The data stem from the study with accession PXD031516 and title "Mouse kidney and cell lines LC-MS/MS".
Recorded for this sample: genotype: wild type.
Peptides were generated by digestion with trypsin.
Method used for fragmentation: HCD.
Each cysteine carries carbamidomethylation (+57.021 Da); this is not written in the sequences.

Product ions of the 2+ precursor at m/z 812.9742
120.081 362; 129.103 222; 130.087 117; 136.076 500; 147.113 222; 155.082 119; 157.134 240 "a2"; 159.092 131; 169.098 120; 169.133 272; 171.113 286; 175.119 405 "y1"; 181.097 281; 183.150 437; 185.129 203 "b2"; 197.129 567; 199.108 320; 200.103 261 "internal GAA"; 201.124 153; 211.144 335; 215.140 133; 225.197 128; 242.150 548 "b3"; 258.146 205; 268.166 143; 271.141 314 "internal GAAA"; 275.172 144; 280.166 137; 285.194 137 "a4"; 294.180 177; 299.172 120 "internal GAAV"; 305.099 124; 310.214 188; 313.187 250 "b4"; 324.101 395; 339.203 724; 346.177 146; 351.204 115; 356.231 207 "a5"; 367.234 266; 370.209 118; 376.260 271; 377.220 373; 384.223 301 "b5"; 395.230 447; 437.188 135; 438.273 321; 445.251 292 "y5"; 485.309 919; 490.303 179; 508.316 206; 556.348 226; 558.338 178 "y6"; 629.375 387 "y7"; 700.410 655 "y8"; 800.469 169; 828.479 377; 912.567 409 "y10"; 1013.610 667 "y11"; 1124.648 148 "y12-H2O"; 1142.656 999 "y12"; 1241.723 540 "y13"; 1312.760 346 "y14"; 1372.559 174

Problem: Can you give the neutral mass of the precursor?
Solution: Subtract 1.00728 from the m/z and multiply the result by 2: 1623.934 Da.

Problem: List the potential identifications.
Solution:
- ALGAAVETVLAALGAAAR (prob. 99%)

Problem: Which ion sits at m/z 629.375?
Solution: Ion: y7. m/z: 629.375. Corresponds to the last 7 residues (ALGAAAR), charge 1+.

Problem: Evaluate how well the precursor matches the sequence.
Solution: Error +1.9 ppm vs. calculated m/z 812.9727.

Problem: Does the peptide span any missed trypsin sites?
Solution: Zero missed sites.

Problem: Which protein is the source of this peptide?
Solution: Cardiotrophin-1 (Ctf1, Q60753), residues 131 to 148.